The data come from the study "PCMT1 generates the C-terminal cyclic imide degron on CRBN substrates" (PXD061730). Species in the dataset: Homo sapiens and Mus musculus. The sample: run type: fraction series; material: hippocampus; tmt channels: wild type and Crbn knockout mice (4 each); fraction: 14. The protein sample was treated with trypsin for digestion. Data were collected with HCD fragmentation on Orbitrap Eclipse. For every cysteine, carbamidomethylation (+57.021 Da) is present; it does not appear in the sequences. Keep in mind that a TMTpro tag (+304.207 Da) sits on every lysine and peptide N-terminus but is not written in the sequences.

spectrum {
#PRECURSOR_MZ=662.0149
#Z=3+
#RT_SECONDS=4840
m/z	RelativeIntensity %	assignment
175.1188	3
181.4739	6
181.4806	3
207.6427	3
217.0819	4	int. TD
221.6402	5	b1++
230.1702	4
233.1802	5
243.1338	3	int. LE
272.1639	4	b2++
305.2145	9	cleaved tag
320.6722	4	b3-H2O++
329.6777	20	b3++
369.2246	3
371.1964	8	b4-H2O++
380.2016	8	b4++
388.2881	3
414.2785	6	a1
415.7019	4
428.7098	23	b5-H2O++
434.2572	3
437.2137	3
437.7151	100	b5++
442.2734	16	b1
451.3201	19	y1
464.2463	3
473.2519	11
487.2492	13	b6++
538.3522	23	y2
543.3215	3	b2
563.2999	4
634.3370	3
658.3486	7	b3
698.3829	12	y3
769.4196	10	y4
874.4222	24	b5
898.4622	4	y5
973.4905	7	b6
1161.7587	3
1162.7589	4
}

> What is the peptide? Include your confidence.
HTDTDVLEACSK
Conf.: 99%

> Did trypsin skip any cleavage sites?
Missed cleavages: none.

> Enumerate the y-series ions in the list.
y1, y2, y3, y4 and y5.

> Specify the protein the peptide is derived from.
Cohesin subunit SA-2 (STAG2, Q8N3U4, Homo sapiens), residues 623 to 634; it is shared, with other genes numbering 1.

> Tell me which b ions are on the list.
b1, b2, b3, b4, b5 and b6.